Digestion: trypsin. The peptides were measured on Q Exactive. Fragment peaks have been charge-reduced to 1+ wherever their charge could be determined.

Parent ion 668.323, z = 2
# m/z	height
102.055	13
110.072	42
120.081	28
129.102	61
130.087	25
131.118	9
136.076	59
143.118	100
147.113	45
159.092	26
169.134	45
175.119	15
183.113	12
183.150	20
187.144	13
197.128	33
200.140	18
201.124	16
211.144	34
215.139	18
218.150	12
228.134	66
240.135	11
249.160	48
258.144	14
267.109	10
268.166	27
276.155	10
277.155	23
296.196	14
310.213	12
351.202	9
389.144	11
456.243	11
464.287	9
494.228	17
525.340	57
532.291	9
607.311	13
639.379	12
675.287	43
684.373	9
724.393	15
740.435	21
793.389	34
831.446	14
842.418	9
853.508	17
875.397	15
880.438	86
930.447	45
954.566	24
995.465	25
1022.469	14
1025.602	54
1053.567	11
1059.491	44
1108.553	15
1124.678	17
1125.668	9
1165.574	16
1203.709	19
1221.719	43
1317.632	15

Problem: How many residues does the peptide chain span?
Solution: Length: 10 residues.

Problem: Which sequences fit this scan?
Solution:
1) YLEHWLSMEK - confident, 99%

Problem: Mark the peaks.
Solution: y1-H2O (129.102), Y immonium (136.076), a2 (249.160), y1 (147.113), y7 (930.447), y8 (1059.491), H immonium (110.072), y6 (793.389), W immonium (159.092), y1-NH3 (130.087), b2 (277.155), y4 (494.228), y2-H2O (258.144), E immonium (102.055), y5 (607.311), y2 (276.155), b6 (842.418)

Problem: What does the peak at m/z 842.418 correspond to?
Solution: m/z 842.418 is labelled b6, which refers to the first 6 residues (YLEHWL), charge 1+.